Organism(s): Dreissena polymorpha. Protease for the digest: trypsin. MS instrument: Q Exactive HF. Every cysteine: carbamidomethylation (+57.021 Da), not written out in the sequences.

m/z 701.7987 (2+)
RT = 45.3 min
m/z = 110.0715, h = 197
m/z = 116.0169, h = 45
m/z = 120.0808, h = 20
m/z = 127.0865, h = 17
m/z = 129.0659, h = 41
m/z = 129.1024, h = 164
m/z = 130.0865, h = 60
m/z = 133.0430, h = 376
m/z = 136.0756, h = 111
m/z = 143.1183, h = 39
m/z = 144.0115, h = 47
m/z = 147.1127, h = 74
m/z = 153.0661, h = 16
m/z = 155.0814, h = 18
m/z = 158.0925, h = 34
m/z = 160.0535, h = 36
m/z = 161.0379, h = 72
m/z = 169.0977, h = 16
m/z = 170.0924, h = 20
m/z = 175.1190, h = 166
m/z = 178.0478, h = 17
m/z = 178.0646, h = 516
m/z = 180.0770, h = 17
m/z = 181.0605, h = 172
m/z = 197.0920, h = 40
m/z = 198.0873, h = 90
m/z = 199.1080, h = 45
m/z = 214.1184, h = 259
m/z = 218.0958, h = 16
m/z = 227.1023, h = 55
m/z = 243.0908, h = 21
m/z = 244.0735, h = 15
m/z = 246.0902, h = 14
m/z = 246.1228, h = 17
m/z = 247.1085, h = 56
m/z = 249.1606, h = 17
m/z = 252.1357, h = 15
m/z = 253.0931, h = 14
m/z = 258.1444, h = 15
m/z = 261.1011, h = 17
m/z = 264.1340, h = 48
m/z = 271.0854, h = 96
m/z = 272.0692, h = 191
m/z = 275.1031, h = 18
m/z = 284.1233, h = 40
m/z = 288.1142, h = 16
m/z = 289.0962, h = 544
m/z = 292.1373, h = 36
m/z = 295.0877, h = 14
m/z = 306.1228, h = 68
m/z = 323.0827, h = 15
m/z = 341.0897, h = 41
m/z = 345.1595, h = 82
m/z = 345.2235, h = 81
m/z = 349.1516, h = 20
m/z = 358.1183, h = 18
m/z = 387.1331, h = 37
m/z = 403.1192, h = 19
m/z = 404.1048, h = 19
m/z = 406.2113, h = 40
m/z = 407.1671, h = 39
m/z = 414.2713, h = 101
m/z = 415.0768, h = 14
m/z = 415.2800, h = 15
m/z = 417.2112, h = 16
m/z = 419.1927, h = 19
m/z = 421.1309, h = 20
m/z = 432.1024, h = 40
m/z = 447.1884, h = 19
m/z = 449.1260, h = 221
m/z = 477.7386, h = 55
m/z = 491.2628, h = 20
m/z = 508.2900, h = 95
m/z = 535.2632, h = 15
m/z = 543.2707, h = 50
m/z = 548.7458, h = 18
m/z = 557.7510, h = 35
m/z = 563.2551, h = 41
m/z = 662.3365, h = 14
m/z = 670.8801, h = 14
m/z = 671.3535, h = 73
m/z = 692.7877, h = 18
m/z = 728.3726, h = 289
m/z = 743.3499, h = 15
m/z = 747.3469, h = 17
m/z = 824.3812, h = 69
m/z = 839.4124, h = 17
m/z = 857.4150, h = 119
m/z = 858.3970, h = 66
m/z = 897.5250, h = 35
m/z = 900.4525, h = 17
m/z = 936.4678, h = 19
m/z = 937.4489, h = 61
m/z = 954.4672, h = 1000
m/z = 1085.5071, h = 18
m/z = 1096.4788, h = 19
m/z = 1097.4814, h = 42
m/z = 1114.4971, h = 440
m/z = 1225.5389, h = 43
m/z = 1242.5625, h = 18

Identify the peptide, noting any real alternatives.
* CQCPEGYYGLR, firm, 99%

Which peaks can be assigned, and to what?
a1 (133.04); Imm-Y (136.08); y1-NH3 (158.09); y1 (175.12); int(PE-CO) (199.11); int(PE) (227.10); a2 (261.10); b2-H2O (271.09); b2-NH3 (272.07); int(PEG) (284.12); b2 (289.10); y3 (345.22); int(CPE) (387.13); a3 (421.13); b3-NH3 (432.10); int(PEGY) (447.19); b3 (449.13); y8^2 (477.74); y4-NH3 (491.26); y4 (508.29); y9-H2O^2 (548.75); y9^2 (557.75); y5 (671.35); precursor-H2O^2 (692.79); y6 (728.37); y7-H2O (839.41); y7 (857.42); y8-H2O (936.47); y8-NH3 (937.45); y8 (954.47); y9-H2O (1096.48); y9-NH3 (1097.48); y9 (1114.50); y10-NH3 (1225.54); y10 (1242.56)

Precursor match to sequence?
The error is +1.6 ppm relative to the theoretical m/z of 701.7976.

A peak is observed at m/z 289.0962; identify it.
The ion b2 accounts for m/z 289.0962: the first 2 residues (CQ), charge 1+.

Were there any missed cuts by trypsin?
Count: 0.